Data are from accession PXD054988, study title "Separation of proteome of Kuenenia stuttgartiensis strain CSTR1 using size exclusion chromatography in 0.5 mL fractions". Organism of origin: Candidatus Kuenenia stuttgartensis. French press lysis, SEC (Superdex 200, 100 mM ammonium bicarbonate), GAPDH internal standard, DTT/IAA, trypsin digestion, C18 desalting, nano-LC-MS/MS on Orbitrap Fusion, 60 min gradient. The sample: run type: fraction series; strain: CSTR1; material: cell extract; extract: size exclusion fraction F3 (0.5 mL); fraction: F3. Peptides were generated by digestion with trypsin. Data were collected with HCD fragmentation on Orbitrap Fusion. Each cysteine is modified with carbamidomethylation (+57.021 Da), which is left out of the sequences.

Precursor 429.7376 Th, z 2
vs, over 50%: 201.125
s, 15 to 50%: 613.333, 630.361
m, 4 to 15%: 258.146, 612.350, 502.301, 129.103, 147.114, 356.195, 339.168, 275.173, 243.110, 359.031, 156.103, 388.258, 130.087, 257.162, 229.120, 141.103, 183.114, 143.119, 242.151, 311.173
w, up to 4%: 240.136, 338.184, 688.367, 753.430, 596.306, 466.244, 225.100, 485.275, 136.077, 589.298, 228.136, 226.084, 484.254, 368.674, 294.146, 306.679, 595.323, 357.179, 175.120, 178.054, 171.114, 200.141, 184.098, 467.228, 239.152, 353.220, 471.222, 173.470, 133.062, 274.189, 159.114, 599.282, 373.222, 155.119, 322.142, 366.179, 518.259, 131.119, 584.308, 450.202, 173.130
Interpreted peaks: y(1) +K (147.114), y(2) +Q (275.173), y(3) +L (388.258), y(4) +N (502.301), y(5) +Q (630.361), b(2) +DI (229.120), b(3) +Q (357.179), b(4) +N (471.222), b(5) +L (584.308), y(1)-H2O (129.103), y(1)-NH3 (130.087), y(2)-H2O (257.162), y(2)-NH3 (258.146), y(4)-NH3 (485.275), y(5)-NH3 (613.333), b(3)-H2O (339.168), a(2) (201.125), internal NL-CO (200.141), internal NL (228.136), internal IQ (242.151), internal QN (243.110), internal IQN (356.195), internal QNLQ (484.254)
ID: DIQNLQK
Est. probability: 99%
Other possibilities: none
Mods: none; Elemental formula: C36H63N11O13; Monoisotopic mass: 857.4607 Da; Precursor mass error: -0.0 ppm; Bond coverage: 5 of 6; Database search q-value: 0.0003; Source protein: Small ribosomal subunit protein bS18 (rpsR, Q1Q7I5); Residues: 26-32; Taxon: Kuenenia stuttgartiensis; Stretches of unproven order: D1-I2